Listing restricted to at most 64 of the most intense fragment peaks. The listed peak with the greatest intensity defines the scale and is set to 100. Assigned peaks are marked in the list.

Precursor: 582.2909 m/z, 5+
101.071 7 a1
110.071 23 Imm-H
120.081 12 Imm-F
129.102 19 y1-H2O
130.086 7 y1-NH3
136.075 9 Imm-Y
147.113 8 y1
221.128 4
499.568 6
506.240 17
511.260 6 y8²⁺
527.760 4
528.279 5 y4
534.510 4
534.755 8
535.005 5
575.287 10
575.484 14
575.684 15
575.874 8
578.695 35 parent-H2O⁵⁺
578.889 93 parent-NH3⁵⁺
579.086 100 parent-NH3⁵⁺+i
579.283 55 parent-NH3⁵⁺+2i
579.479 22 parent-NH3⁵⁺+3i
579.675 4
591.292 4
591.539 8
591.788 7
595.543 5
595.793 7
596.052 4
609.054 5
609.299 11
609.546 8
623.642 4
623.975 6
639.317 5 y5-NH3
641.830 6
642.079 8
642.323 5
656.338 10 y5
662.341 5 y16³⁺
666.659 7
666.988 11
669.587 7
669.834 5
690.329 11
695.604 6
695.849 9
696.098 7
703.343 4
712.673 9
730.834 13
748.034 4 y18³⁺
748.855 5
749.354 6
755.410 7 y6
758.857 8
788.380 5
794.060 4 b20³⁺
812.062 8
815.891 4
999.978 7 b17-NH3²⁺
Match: QSQGKHEQAHRQQITEEHVQAYFK (90%)
PTMs: none
Intensity explained: 59%
Bonds covered: 7 of 23
From protein: Uncharacterized phage-associated protein-like protein (Amuc_2017, B2UP56)
Protein positions: 134-157
Precursor neutral mass: 2906.418 Da
Residues the ladder does not order: Q1-H6, E7-Q8, A9-E16, E17-H18, A21-F23

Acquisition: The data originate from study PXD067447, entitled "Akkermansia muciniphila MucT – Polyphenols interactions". organism=Akkermansia muciniphila ATCC BAA-835. Sample conditions: strain: MucT (ATCC BAA-835); material: cells; medium: basal medium; treatment: vehicle control; time: 21 h. Digestion protease: trypsin. Instrument and fragmentation method: Orbitrap Exploris 480, HCD.